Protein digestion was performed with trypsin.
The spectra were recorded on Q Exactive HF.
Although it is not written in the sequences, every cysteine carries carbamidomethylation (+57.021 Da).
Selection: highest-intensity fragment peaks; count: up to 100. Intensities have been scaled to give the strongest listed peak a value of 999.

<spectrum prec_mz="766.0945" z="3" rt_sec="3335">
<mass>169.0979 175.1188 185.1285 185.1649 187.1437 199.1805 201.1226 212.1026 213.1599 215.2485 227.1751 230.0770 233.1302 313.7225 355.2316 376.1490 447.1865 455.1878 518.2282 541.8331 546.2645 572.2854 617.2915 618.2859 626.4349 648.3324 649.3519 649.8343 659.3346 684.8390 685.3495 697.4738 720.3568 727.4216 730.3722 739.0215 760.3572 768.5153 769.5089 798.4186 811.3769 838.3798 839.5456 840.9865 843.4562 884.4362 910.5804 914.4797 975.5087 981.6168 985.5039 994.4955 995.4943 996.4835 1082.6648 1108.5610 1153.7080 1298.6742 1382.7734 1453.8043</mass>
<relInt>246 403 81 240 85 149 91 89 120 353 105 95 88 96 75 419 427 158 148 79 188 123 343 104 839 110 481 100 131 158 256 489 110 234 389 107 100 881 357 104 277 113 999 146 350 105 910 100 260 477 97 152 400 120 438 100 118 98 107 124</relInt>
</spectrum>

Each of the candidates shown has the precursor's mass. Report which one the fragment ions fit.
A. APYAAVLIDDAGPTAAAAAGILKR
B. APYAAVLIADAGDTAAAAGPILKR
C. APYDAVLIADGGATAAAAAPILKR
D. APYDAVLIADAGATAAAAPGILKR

C

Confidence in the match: 0.99
Fragment assignments: b2 at 169.0979; y1 at 175.1188; internal IA at 185.1285; internal VL-28 at 185.1649; internal LI-28 at 199.1805; internal VL at 213.1599; internal LI at 227.1751; internal DGG at 230.0770; y5^2 at 313.7225; internal PYD at 376.1490; b4 at 447.1865; b5 at 518.2282; y11^2 at 541.8331; b6 at 617.2915; y5 at 626.4349; internal PYDAVL at 659.3346; y6 at 697.4738; y16^2 at 727.4216; b7 at 730.3722; y7 at 768.5153; y8 at 839.5456; b8 at 843.4562; y9 at 910.5804; y10 at 981.6168; y11 at 1082.6648; y12 at 1153.7080; y15 at 1382.7734; y16 at 1453.8043